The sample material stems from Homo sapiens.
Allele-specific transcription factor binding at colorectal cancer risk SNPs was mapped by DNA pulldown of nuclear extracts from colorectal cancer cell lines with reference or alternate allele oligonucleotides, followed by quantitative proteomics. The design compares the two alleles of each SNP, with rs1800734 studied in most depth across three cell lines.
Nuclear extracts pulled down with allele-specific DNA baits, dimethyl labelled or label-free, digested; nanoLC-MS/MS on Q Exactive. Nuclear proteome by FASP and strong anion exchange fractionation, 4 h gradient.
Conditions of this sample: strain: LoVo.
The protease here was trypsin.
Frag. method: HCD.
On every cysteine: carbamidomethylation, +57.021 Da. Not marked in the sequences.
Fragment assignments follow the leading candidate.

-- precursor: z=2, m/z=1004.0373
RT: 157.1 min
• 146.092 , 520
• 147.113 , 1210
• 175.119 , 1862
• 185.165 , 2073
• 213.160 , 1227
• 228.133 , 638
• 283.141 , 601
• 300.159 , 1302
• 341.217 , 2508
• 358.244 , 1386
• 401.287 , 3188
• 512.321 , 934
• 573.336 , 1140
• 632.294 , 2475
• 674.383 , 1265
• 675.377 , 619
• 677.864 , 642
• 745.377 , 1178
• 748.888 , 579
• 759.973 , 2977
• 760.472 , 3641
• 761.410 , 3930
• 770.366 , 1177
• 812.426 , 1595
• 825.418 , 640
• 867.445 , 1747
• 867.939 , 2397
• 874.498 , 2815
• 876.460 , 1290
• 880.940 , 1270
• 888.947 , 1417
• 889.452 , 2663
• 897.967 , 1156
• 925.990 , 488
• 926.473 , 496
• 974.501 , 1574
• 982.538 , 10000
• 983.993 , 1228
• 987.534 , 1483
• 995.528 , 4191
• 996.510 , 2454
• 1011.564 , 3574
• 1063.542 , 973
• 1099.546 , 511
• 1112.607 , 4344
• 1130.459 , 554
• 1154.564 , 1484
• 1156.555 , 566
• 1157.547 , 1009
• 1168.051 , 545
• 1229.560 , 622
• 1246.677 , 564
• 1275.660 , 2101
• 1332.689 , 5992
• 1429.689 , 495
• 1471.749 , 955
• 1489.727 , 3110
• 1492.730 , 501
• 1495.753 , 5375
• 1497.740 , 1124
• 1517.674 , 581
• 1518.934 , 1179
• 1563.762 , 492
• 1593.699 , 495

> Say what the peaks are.
- 175.119: y1 +R
- 401.287: y3 +LL
- 573.336: y5 +GD
- 674.383: y6 +T
- 761.410: y7 +S
- 874.498: y8 +L
- 1011.564: y9 +H
- 1112.607: y10 +T
- 1275.660: y11 +Y
- 1332.689: y12 +G
- 1495.753: y13 +Y
- 812.426: y14²⁺ +K
- 876.460: y15²⁺ +Q
- 925.990: y16²⁺ +V
- 512.321: b4
- 675.377: b5 +Y
- 996.510: b8 +GYT
- 867.445: y15-H2O²⁺
- 867.939: y15-NH3²⁺
- 995.528: precursor-NH3²⁺
- 228.133: int VQ

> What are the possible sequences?
(carb)-IVQKYGYTHLSTGDLLR
Est. probability: 99%

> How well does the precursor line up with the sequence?
Computed m/z 1004.0365, giving +0.8 ppm error.

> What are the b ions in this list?
b4, b5 and b8.